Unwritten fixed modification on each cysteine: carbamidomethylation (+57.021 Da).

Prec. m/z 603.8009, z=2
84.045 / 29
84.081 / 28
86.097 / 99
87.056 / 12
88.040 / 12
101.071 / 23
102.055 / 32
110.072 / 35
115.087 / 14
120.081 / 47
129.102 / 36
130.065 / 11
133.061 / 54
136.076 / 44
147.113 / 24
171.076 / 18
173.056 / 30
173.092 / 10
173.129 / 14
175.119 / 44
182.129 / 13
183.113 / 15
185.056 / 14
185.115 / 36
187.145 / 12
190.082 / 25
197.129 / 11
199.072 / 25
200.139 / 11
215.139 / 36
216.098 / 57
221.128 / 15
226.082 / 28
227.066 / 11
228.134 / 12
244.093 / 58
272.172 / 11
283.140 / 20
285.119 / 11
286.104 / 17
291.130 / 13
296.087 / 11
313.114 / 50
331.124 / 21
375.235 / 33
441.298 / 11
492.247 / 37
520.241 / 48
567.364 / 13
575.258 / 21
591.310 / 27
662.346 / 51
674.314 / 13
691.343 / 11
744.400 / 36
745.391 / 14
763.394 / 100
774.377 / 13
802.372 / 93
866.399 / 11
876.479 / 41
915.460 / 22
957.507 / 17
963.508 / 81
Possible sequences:
* NESLTATDSLR	0.99
Formula: C48H83N15O21; Matched intensity: 43%; Bonds covered: 7 of 10; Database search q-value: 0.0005; Protein: SH3 and PX domain-containing protein 2A (Sh3pxd2a, O89032); Protein positions: 991-1001; Order not fixed by the main ion series: N1-E2, T7-D8, S9-L10
Peaks accounted for: 175.119 [y1], 375.235 [y3], 591.310 [y5], 662.346 [y6], 763.394 [y7], 876.479 [y8], 963.508 [y9], 244.093 [b2], 331.124 [b3], 745.391 [y7-H2O], 226.082 [b2-H2O], 227.066 [b2-NH3], 313.114 [b3-H2O], 87.056 [a1], 216.098 [a2], 84.045 [imm. E-H2O], 86.097 [imm. L/I], 88.040 [imm. D], 102.055 [imm. E]

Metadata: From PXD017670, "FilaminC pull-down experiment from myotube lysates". Species in the dataset: Homo sapiens and Mus musculus. C2 myotube lysate incubated with Ni-NTA beads carrying His-tagged FLNc d1-3 or d18-21; elution in Laemmli buffer, SDS-PAGE, one band per lane, in-gel tryptic digest; nano-LC (µPAC C18, 1 h gradient) on Q Exactive Plus, HCD. The sample: strain: C2 myotubes; material: myotube lysate pull-down eluate (gel band). The proteins underwent trypsin digestion. Fragments with a clear isotope pattern were recalculated as singly charged ions.